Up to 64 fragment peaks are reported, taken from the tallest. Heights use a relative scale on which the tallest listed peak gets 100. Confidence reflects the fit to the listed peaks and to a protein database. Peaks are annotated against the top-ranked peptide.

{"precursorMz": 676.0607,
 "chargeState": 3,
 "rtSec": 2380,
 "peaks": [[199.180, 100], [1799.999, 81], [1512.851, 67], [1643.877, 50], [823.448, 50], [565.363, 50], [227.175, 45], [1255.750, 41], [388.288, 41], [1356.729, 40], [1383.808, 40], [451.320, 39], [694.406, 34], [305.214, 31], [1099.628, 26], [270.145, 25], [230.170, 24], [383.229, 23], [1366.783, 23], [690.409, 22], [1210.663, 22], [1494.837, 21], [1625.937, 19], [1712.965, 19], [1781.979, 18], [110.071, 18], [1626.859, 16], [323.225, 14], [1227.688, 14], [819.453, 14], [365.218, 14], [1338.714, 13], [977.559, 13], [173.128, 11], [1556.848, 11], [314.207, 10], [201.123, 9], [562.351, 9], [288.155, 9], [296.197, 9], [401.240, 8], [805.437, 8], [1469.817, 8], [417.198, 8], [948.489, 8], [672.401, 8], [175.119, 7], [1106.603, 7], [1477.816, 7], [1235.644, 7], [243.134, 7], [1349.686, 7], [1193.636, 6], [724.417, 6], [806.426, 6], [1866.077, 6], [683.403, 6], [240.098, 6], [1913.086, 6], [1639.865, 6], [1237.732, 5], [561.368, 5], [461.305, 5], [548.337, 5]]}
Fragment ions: 173.128 internal-IS-CO, 199.180 a2, 201.123 internal-IS, 227.175 b2, 243.134 internal-IE, 270.145 internal-ISS-H2O, 288.155 internal-ISS, 296.197 b3-H2O, 305.214 whole tag, 314.207 b3, 383.229 b4-H2O, 401.240 b4, 417.198 internal-SSIE, 451.320 y1, 548.337 y2-NH3, 561.368 internal-QK[+304.2071], 562.351 internal-K[+304.2071]E, 565.363 y2, 672.401 internal-EQK[+304.2071]-H2O, 683.403 y6-H2O 2+, 690.409 internal-EQK[+304.2071], 694.406 y3, 805.437 y4-H2O, 806.426 y4-NH3, 819.453 internal-EQK[+304.2071]E, 823.448 y4, 1237.732 y5-H2O, 1255.750 y5, 1366.783 y6-NH3, 1383.808 y6, 1494.837 y7-H2O, 1512.851 y7, 1625.937 y8, 1712.965 y9, 1781.979 y10-H2O, 1799.999 y10, 1913.086 y11
Matches:
- IISSIEQK[+304.2071]EENK[+304.2071] (confidence 99%)
Calculated mass: 2025.1603 Da | Backbone bonds with an ion: 11 of 11 | From protein: 14-3-3 protein epsilon (Ywhae, P62260) | Neutral mass: 2025.160 Da | Residues the ladder does not order: none

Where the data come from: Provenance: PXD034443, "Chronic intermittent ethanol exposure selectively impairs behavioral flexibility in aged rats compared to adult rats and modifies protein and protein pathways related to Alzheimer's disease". Organism: Rattus norvegicus. Enzyme used for proteolysis: trypsin. The instrument in this experiment was Q Exactive HF.